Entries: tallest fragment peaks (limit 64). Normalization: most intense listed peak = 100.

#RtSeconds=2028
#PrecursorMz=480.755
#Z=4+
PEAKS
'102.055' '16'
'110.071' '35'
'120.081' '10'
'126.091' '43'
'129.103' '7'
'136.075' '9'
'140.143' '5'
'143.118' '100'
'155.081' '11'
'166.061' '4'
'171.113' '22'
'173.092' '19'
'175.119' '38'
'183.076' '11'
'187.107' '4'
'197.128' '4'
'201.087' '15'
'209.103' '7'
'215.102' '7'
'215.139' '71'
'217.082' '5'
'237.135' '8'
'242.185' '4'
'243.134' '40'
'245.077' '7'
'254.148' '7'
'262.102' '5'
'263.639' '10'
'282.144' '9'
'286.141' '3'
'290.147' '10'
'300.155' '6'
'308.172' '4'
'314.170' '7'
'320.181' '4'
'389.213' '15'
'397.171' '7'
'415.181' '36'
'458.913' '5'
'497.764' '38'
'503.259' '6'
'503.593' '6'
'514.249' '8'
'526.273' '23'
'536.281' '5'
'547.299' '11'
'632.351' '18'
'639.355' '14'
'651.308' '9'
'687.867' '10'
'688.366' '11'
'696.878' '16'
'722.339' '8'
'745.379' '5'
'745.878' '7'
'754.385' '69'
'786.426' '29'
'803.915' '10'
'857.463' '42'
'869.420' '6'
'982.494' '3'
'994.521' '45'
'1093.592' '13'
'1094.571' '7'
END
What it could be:
- IEAVDEK[Acetyl]VHAFLHVDR | 99%
Formula: C86H134N24O26; Matched intensity: 91%; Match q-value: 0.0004; Source protein: Glutamyl-tRNA(Gln) amidotransferase subunit A (gatA, Q9Z580); Protein positions: 34-49; Precursor neutral mass: 1918.991 Da
Identified fragments: 175.12 y1, 290.15 y2, 389.21 y3, 526.27 y4, 263.64 y4++, 639.36 y5, 320.18 y5++, 786.43 y6, 857.46 y7, 994.52 y8, 497.76 y8++, 1093.59 y9, 547.30 y9++, 632.35 y10++, 696.88 y11++, 754.39 y12++, 503.26 y12+++, 803.92 y13++, 536.28 y13+++, 243.13 b2, 314.17 b3, 687.87 y11-H2O++, 745.38 y12-H2O++, 745.88 y12-NH3++, 215.14 a2, 171.11 int AV, 173.09 int EA-CO, 183.08 int EA-H2O, 187.11 int VD-CO, 201.09 int EA, 209.10 int HA, 215.10 int VD, 217.08 int DE-CO, 237.14 int VH, 245.08 int DE, 282.14 int EK[Acetyl]-H2O, 286.14 int AVD, 300.16 int EK[Acetyl], 308.17 int VHA, 397.17 int DEK[Acetyl]-H2O, 415.18 int DEK[Acetyl], 514.25 int VDEK[Acetyl], 102.06 imm E, 110.07 imm H, 120.08 imm F, 126.09 imm K(ac)-NH3, 143.12 imm K(ac), 503.59 y12+++ M+1, 688.37 y11-H2O++ M+1

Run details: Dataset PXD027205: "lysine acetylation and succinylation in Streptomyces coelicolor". Sample from Streptomyces coelicolor. Sample details: strain: M145; material: mycelium cells; medium: TSB with 50 mM glucose; time: log phase, 2 days. Peptides were generated by digestion with trypsin. The instrument was Q Exactive HF-X, and the fragmentation method was HCD.